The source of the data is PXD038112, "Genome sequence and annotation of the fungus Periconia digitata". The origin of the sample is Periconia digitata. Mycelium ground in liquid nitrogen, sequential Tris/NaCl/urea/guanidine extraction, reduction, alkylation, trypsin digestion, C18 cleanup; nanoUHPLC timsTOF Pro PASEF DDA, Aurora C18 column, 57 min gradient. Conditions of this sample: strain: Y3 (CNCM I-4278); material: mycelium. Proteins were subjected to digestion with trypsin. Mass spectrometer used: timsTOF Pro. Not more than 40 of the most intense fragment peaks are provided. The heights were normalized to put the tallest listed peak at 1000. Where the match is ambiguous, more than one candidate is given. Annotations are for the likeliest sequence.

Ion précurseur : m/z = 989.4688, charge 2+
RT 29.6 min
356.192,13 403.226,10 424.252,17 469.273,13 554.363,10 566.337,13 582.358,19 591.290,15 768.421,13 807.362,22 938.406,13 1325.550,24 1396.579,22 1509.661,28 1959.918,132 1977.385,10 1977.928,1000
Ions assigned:
403.226 y4+
591.290 y6+
807.362 y8+
938.406 y9+
1325.550 y13+
1396.579 y14+
1509.661 y15+
356.192 b4+
469.273 b5+
582.358 b6+
768.421 b8+
554.363 a6+
1977.928 parent+
Best match: QGGLILADGTNMSEGMAQGK (probable)
Mods: none | Molecular formula: C80H136N24O30S2 | Theoretical neutral mass: 1976.9296 Da | Mass error: -3.3 ppm | Cleavages seen: 9 of 19 | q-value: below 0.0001 | Taxon: Periconia digitata | Measured neutral mass: 1976.923 Da | Residues whose order the peaks leave open: Q1-L4, G9-N11, S13-E14, G15-M16, A17-K20